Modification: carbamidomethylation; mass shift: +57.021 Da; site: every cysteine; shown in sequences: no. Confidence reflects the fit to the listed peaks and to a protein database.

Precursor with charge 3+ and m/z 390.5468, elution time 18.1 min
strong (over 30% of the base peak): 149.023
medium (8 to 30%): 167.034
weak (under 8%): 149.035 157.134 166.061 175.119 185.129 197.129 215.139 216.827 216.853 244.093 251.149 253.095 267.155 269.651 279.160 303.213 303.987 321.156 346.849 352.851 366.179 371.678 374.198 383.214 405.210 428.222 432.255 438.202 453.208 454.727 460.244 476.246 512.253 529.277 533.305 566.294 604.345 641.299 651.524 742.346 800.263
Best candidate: LHDSLATERK
Confidence: 0.90
Mods: none | Formula: C49H84N16O17 | Intensity explained: 14% | Bond coverage: 8 of 9 | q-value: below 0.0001 | Observed mass: 1168.619 Da | Order not fixed by the main ion series: R9-K10
Fragment annotation: 251.149: b2 | 267.155: y4^2 | 303.213: y2 | 352.851: y9^3 | 366.179: b3 | 432.255: y3 | 453.208: b4 | 460.244: y8^2 | 533.305: y4 | 566.294: b5 | 604.345: y5
Another precursor seems to contribute: DQALTEEHAR (3+, m/z 390.52): 175.119: y1 | 244.093: b2 | 383.214: y3 | 512.253: y4 | 641.299: y5 | 742.346: y6

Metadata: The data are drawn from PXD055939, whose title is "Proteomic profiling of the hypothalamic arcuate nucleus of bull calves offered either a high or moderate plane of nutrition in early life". Taxon: Bos taurus. The study asks how a high versus moderate plane of nutrition from 2 to 12 weeks of age affects the proteome of the hypothalamic arcuate nucleus in dairy bull calves, in the context of earlier reproductive development. Arcuate nucleus tissue was collected at 12 weeks of age from calves in both diet groups and analysed by label-free proteomics, alongside miRNA and mRNA sequencing. Conditions of this sample: material: hypothalamic arcuate nucleus. Enzymatic digestion was performed using trypsin. Measured on Q Exactive HF (HCD).